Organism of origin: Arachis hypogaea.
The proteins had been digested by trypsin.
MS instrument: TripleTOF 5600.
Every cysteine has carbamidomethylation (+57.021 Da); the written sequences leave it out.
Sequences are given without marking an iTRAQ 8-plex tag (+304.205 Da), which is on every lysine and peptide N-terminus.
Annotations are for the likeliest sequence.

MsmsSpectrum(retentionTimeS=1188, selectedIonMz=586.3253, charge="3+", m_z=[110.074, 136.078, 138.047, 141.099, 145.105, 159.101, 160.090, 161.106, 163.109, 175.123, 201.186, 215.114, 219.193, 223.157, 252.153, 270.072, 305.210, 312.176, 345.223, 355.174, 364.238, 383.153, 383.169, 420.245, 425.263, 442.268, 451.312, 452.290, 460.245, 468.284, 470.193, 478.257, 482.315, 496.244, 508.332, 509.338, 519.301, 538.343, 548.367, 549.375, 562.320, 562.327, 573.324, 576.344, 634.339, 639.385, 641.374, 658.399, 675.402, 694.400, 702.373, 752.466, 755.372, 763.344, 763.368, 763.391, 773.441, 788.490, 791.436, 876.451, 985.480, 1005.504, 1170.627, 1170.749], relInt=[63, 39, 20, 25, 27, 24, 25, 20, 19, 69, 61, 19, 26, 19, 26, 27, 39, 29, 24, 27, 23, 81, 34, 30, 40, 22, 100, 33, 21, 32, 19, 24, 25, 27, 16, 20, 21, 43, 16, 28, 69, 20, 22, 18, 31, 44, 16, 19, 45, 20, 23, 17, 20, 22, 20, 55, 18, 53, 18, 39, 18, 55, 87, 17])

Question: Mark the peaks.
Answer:
m/z 451.312: y1
m/z 639.385: y3
m/z 538.343: y2
m/z 305.210: tag ion
m/z 876.451: b5
m/z 519.301: b2
m/z 562.327: y7(2+)
m/z 763.368: b4
m/z 752.466: y4

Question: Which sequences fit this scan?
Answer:
  VDDELEITSK - 99%